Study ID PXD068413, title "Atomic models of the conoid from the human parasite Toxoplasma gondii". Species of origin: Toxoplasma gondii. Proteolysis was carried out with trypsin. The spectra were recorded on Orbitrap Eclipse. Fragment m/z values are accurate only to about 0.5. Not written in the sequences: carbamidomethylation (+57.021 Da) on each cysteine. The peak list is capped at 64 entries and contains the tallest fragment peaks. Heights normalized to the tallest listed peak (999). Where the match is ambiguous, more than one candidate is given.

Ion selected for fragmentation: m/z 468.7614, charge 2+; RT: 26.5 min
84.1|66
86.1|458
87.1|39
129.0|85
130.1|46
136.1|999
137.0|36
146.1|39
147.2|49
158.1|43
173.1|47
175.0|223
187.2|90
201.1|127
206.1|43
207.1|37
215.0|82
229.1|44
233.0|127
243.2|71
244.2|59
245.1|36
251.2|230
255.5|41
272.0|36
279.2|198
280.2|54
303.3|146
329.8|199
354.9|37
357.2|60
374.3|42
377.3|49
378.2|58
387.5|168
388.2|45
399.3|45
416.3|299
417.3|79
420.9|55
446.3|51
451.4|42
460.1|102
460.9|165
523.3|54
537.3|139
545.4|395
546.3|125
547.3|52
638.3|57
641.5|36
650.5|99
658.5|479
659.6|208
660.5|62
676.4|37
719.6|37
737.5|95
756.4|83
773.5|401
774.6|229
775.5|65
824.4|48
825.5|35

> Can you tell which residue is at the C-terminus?
R (arginine).

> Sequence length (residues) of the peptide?
7 residues in total.

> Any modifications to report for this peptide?
None to report.

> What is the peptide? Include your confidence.
1. YDLELKR | 99%

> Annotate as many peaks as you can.
imm(L/I) (86.1); y1-NH3 (158.1); y1 (175.0); a2 (251.2); b2 (279.2); y2 (303.3); y5(2+) (329.8); b3-H2O (374.3); y6(2+) (387.5); y3-NH3 (399.3); y3 (416.3); y3 isotope (417.3); prec-H2O(2+) (460.1); y4 (545.4); y4 isotope (546.3); y5-NH3 (641.5); y5 (658.5); y5 isotope (659.6); y6-NH3 (756.4); y6 (773.5); y6 isotope (774.6)

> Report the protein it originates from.
Uncharacterized protein (TGME49_315510, A0A125YVR2), residues 213 to 219.

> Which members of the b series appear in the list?
b2.

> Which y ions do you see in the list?
y1, y2, y3, y4, y5 and y6.